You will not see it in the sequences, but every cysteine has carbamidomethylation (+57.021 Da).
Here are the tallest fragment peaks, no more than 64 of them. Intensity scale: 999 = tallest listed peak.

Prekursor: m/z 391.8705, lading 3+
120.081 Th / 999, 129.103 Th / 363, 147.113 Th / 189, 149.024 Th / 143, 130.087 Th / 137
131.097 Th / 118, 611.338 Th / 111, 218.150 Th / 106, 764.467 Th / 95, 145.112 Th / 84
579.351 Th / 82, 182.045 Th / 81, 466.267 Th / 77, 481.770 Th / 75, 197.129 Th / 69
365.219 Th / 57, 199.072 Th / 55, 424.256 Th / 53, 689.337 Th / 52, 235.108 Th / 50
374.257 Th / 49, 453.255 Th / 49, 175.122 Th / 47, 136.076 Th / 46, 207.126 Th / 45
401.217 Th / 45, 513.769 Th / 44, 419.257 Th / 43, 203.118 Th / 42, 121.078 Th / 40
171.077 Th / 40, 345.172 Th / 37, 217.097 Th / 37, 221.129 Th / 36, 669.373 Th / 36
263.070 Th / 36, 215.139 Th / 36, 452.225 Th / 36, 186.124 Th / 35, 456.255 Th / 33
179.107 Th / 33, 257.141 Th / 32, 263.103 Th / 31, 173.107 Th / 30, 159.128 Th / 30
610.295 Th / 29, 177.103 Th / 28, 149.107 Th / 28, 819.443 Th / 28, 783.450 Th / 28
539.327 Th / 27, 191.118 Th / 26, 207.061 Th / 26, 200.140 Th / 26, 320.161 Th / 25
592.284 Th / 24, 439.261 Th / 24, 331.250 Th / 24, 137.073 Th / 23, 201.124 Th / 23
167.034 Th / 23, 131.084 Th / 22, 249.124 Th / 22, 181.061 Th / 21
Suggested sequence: FDM[Oxidation]GKLTFAK, confident, 99%
Elemental formula: C54H84N12O15S
Error: -0.3 ppm
Intensity explained: 61%
Stretches of unproven order: G4-K5
Labelled peaks:
120.081	immonium F
129.103	y1-H2O+
147.113	y1+
130.087	y1-NH3+
218.150	y2+
764.467	y7+
579.351	y5+
466.267	y4+
481.770	y9-CH4SO++
197.129	internal-LT-H2O
365.219	y3+
424.256	y8-CH4SO++
235.108	a2+
513.769	y9++
221.129	internal-TF-CO
263.070	internal-DM[Oxidation]
215.139	internal-LT
186.124	internal-GK
456.255	y8++
263.103	b2+
200.140	y2-H2O+
320.161	internal-TFA
201.124	y2-NH3+
249.124	internal-TF

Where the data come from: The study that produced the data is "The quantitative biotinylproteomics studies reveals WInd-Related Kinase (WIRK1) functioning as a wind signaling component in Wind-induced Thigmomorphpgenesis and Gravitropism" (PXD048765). The sample was taken from Arabidopsis thaliana. Sample details: material: aerial parts; treatment: wind 4 m/s for 5 min; genotype: MKK1-TurboID transgenic. Tandem mass spectra were obtained on Orbitrap Fusion Lumos.